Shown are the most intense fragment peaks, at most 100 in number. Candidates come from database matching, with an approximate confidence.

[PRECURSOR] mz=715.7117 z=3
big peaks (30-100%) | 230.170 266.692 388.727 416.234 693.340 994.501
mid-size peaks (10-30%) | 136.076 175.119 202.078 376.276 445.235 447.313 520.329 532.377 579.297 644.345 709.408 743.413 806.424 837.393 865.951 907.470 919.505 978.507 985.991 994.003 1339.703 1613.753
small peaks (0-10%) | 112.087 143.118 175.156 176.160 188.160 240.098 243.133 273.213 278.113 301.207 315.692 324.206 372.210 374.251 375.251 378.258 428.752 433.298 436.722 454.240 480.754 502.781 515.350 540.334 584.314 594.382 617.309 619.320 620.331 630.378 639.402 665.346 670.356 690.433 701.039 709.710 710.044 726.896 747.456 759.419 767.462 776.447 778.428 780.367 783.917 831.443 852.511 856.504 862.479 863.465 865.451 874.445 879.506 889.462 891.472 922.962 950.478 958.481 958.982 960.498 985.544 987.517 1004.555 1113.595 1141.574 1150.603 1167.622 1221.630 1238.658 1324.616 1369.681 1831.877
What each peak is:
y1 175.119
y2 532.377
y2^2+ 266.692
y3^2+ 324.206
y4 776.447
y4^2+ 388.727
y5 891.472
y6 1004.555
y6^2+ 502.781
y7 1167.622
y7^2+ 584.314
y8 1238.658
y9 1339.703
y9^2+ 670.356
y10^2+ 726.896
y11^2+ 783.917
y12^2+ 865.451
y13^2+ 922.962
b1 301.207
b2 416.234
b3 579.297
b4 693.340
b5 806.424
b6 907.470
b7 978.507
b8 1141.574
b10 1369.681
b12 1613.753
y2-17 515.350
y3-17 630.378
y3-17^2+ 315.692
y4-17 759.419
y5-17 874.445
y7-17 1150.603
y8-17 1221.630
b6-18 889.462
b7-18 960.498
a1 273.213
a4 665.346
a5 778.428
p-18^3+ 709.710
int(YN) 278.113
R-17 immonium 112.087
Y immonium 136.076
intact tag 230.170
p-18^3+ M+1 710.044
y12^2+ M+1 865.951
Top candidate: [+229.1629]-ADYNITAYLDEDK[+229.1629]R, 99%
Elemental formula: C89[13C]8H151N21[15N]2O31 | Calculated monoisotopic mass: 2144.1155 Da | Share of listed intensity explained: 60% | Backbone bonds with an ion: 13 of 13 | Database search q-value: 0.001

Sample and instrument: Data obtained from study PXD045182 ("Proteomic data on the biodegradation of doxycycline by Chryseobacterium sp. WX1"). The sample was sourced from Chryseobacterium sp. P567. Conditions of this sample: strain: WX1; material: cells; time: 24 h; medium: doxycycline degradation medium. The proteins were cleaved with trypsin. The peptide ions were fragmented by HCD; the mass spectrometer was Orbitrap Exploris 480.